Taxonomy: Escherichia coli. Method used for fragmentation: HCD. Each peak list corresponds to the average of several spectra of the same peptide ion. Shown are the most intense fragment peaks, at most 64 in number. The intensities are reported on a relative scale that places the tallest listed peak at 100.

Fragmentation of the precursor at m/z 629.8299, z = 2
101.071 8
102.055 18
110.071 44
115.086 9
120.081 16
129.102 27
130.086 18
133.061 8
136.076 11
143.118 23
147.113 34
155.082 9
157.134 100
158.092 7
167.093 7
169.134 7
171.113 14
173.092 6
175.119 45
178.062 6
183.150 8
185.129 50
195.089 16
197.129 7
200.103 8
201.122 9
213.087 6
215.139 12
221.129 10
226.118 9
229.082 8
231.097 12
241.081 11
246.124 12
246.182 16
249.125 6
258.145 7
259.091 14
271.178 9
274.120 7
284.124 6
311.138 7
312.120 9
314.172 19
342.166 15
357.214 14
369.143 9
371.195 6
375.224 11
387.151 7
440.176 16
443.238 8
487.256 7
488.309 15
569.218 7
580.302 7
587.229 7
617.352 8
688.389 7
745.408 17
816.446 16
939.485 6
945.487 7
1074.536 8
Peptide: ALEEAGAE[Methyl]VEVK (favoured, 70%) / ALEEAGAEVE[Methyl]VK (outside chance, 30%)
Protein match: Large ribosomal subunit protein bL12 (rplL, P0A7K2)
Residues: 110-121
What each peak is, assuming the first:
102.055 → imm E
129.102 → y1-H2O
130.086 → y1-NH3
147.113 → y1
157.134 → a2
185.129 → b2
200.103 → int AGA
246.182 → y2
314.172 → b3
357.214 → y3-H2O
371.195 → int GAE[Methyl]V
375.224 → y3
387.151 → int EEAG
617.352 → y5
688.389 → y6
745.408 → y7
816.446 → y8
945.487 → y9
1074.536 → y10